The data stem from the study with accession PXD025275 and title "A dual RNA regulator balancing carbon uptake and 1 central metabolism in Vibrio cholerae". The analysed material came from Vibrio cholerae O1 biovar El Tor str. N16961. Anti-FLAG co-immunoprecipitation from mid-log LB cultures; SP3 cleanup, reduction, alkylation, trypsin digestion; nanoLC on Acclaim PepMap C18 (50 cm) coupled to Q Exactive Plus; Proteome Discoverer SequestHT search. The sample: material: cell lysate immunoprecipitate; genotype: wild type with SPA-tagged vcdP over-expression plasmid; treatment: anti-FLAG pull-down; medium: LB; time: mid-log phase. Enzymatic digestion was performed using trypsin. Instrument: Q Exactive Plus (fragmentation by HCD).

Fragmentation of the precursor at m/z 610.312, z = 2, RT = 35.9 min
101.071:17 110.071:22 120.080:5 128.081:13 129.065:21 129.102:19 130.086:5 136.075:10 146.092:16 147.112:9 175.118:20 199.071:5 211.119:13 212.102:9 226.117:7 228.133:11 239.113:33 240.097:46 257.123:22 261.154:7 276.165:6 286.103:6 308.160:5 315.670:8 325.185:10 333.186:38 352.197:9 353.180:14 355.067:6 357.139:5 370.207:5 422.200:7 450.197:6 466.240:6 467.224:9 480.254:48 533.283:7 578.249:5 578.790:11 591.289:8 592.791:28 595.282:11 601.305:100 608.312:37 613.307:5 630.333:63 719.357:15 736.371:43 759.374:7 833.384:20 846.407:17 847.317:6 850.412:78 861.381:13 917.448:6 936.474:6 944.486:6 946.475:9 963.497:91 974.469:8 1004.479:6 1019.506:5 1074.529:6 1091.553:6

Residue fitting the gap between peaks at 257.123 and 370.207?
Difference 113.084, in line with leucine or isoleucine (L/I) (residue mass 113.084).

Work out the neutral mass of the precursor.
1218.609 Da, from (m/z − 1.00728) × 2.

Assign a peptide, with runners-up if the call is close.
1) QQLNQQFGTR (very high)

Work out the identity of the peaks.
a1 = 101.07, immonium F = 120.08, y1 = 175.12, internal-LN = 228.13, b2-H2O = 239.11, b2-NH3 = 240.10, b2 = 257.12, y2 = 276.17, y3 = 333.19, b3-H2O = 352.20, b3-NH3 = 353.18, b3 = 370.21, b4-H2O = 466.24, b4-NH3 = 467.22, y4 = 480.25, y5-NH3 = 591.29, b5-NH3 = 595.28, parent-H2O++ = 601.31, y5 = 608.31, y6 = 736.37, y7-NH3 = 833.38, y7 = 850.41, y8-NH3 = 946.48, y8 = 963.50, y9-NH3 = 1074.53, y9 = 1091.55